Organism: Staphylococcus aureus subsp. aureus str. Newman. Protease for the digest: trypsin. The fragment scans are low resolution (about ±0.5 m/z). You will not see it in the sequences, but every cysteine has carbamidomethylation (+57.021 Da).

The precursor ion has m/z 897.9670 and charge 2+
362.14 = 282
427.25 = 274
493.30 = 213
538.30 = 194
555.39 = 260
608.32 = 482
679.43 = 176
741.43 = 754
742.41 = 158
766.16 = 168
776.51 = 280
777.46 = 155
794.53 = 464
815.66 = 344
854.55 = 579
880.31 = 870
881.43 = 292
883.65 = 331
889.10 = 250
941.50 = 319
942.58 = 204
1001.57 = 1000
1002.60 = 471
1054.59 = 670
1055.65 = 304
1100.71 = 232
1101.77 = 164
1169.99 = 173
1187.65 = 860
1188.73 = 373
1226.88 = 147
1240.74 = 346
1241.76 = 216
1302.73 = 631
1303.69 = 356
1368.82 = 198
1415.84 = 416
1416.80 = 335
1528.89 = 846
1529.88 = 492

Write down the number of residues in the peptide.
Residue count: 15.

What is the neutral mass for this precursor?
The calculation (m/z − 1.00728) × 2 returns 1793.919 Da.

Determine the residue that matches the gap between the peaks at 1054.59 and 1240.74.
The separation is 186.15, consistent with tryptophan (W) at residue mass 186.08.

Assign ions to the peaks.
ion	m/z
y8	1001.57
y10	1187.65
y13	1528.89
y6	741.43
b9	1054.59
y11	1302.73
y7	854.55
y13 13C	1529.88
b5	608.32
y8 13C	1002.60
b7	794.53
y12	1415.84
y10 13C	1188.73
y11 13C	1303.69
b10	1240.74
y12 13C	1416.80
b8	941.50
b9 13C	1055.65
b3-H2O	362.14
b7-H2O	776.51
y4	427.25
y5	555.39
prec-H2O²⁺	889.10
y9	1100.71
b10 13C	1241.76
b4	493.30
b8 13C	942.58
b11	1368.82
y5-NH3	538.30
y9 13C	1101.77
y6 13C	742.41
b7-H2O 13C	777.46

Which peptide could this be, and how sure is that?
HELLDSVFLWQSGQK[Label:13C(6)15N(2)] - high, 99%